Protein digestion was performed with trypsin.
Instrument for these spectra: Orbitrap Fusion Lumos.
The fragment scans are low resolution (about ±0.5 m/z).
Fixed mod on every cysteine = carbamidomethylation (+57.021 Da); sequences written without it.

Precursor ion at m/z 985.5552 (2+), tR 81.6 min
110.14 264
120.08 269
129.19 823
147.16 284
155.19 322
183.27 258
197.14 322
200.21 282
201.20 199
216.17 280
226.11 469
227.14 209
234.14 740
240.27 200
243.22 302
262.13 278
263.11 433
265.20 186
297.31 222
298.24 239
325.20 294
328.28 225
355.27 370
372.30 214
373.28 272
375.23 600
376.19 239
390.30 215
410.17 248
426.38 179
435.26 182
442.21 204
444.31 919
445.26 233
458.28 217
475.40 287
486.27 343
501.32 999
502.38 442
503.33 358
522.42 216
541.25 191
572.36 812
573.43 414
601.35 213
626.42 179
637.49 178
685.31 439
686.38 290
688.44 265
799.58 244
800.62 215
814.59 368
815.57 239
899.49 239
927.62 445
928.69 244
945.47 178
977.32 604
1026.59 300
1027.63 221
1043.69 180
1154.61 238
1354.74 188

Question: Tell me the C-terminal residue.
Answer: That is lysine (K).

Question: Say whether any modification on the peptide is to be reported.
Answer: No modification to report.

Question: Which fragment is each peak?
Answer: 501.32 -> y5, 444.31 -> y4, 129.19 -> y1-H2O, 572.36 -> y6, 234.14 -> y2, 226.11 -> b2-NH3, 927.62 -> y9, 502.38 -> y5 M+1, 685.31 -> y7, 814.59 -> y8, 486.27 -> b4-NH3, 243.22 -> b2, 1026.59 -> y10, 475.40 -> a4, 147.16 -> y1, 216.17 -> y2-H2O, 373.28 -> b3-NH3, 120.08 -> immonium F, 688.44 -> b6, 799.58 -> b7-NH3, 928.69 -> y9 M+1, 815.57 -> y8 M+1, 1154.61 -> y11, 445.26 -> y4 M+1, 1027.63 -> y10 M+1, 522.42 -> b9^2, 390.30 -> b3, 372.30 -> b3-H2O, 1043.69 -> b9, 426.38 -> y4-H2O

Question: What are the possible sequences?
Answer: KNFINAQQVIELAGPLSK
How sure: secure

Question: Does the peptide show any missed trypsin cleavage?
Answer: No cut occurred after K1, so the count is 1.